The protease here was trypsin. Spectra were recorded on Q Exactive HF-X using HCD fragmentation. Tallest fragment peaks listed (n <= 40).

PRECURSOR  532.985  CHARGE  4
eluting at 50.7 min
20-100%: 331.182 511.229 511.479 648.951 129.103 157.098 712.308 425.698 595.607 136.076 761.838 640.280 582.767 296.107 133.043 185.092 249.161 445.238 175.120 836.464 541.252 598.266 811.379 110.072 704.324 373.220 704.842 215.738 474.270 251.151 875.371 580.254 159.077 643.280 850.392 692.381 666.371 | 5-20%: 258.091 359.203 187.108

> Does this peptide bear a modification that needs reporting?
Yes, namely carbamidomethylation on C3, carbamidomethylation on C9 and carbamidomethylation on C15.

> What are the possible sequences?
* SPC[Carbamidomethyl]YVDKDC[Carbamidomethyl]DLDVAC[Carbamidomethyl]RR	confident, 99%

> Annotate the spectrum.
133.043 (C(cam) immonium), 136.076 (Y immonium), 157.098 (a2), 175.120 (y1), 185.092 (b2), 258.091 (int(PC[Carbamidomethyl])), 331.182 (y5²⁺), 425.698 (b7²⁺), 445.238 (y7²⁺), 511.229 (y16⁴⁺), 511.479 (y16⁴⁺ M+1), 541.252 (y13³⁺), 582.767 (y9²⁺), 595.607 (y14³⁺), 640.280 (y10²⁺), 648.951 (y15³⁺), 704.324 (y11²⁺), 761.838 (y12²⁺), 811.379 (y13²⁺)